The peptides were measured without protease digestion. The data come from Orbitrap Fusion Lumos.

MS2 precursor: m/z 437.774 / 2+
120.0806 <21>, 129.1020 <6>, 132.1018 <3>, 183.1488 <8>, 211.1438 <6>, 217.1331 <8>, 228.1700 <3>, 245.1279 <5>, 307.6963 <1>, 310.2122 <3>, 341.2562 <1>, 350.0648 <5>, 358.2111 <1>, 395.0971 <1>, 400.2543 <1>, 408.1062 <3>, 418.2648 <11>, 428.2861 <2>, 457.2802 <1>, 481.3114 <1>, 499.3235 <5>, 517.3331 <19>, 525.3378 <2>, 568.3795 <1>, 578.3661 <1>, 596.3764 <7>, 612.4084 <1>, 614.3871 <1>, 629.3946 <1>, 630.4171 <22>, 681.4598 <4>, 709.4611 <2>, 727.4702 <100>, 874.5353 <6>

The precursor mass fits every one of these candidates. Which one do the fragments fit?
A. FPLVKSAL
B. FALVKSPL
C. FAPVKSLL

Answer: A, FPLVKSAL. The counts of b and y ions that match are 8 for A, 2 for B and 2 for C.

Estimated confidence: 99%
Assigned peaks: 120.0806 imm(F), 132.1018 y1, 183.1488 internal PL-CO, 211.1438 internal PL, 217.1331 a2, 228.1700 internal VK, 245.1279 b2, 310.2122 internal PLV, 341.2562 internal LVK, 358.2111 b3, 400.2543 y4-H2O, 418.2648 y4, 428.2861 internal LVKS, 457.2802 b4, 499.3235 y5-H2O, 517.3331 y5, 525.3378 internal PLVKS, 596.3764 internal PLVKSA, 612.4084 y6-H2O, 630.4171 y6, 709.4611 y7-H2O, 727.4702 y7, 874.5353 prec